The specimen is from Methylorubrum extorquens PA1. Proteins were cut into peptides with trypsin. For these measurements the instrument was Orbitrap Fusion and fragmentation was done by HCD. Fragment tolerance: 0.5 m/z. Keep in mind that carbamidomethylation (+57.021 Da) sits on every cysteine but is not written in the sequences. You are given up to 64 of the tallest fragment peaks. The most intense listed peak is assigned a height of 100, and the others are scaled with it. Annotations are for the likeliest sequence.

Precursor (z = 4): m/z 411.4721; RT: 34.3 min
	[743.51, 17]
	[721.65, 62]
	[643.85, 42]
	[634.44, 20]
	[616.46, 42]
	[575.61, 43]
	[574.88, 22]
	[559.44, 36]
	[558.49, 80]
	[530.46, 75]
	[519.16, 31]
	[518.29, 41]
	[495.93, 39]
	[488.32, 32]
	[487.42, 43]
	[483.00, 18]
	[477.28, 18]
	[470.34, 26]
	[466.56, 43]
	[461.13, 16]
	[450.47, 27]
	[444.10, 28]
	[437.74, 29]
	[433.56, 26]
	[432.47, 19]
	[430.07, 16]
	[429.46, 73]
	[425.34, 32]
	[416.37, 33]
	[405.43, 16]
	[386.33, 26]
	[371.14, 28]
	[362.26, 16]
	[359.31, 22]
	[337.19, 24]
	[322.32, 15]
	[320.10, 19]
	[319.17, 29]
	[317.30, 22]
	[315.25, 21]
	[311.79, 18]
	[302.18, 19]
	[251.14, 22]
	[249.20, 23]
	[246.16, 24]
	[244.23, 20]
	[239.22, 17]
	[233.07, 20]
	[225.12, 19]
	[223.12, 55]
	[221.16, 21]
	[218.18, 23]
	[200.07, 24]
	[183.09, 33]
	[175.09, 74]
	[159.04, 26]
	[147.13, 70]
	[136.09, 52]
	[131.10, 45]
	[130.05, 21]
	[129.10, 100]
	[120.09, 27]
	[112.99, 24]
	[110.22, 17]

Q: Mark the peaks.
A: [(175.09, "y1"), (246.16, "y2"), (359.31, "y3"), (487.42, "y4"), (558.49, "y5"), (721.65, "y6"), (425.34, "y7(2+)"), (483.00, "y8(2+)"), (518.29, "y9(2+)"), (574.88, "y10(2+)"), (643.85, "y11(2+)"), (495.93, "y13(3+)"), (159.04, "b2"), (470.34, "y4-NH3"), (477.28, "b5-H2O"), (131.10, "a2"), (110.22, "immonium H"), (136.09, "immonium Y"), (559.44, "y5 13C")]

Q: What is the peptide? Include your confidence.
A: GTAQHIADKYAQLAR - 99%

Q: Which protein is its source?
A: DUF4167 domain-containing protein (TK0001_5238, A0A2N9AWV8), residues 36 to 50 (not unique: other genes encoding it, 2).